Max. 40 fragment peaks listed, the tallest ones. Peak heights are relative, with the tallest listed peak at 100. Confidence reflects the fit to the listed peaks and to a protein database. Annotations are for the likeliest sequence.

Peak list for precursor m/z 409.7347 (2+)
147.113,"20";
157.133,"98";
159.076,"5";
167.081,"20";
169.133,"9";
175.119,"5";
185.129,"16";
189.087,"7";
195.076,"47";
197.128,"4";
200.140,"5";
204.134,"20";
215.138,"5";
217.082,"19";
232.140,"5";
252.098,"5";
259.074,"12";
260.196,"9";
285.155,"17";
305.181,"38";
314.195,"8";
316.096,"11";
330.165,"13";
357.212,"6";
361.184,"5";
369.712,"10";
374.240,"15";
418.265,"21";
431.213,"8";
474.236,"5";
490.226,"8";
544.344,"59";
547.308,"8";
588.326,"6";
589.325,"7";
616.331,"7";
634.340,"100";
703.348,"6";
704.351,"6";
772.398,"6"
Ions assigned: 147.11 is y1, 204.13 is y2, 305.18 is y3, 418.27 is y4, 547.31 is y5, 634.34 is y6, 185.13 is b2, 616.33 is y6-H2O, 157.13 is a2, 159.08 is TG internal, 189.09 is SE-CO internal, 197.13 is LT-H2O internal, 215.14 is LT internal, 217.08 is SE internal, 330.17 is ISE internal, 431.21 is SELT internal
Call: AISELTGK
P(correct): 99%
Also possible: none
Modified residues: none
Molecular formula: C35H63N9O13
Calculated mass: 817.4545 Da
Residues whose order the peaks leave open: A1-I2

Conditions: Experimental condition: organism: Bdellovibrio bacteriovorus; material: cells; extract: whole cell extract; method: Q Exactive, HCD, 120 min gradient. For digestion, trypsin was used. Ion dissociation was performed by HCD.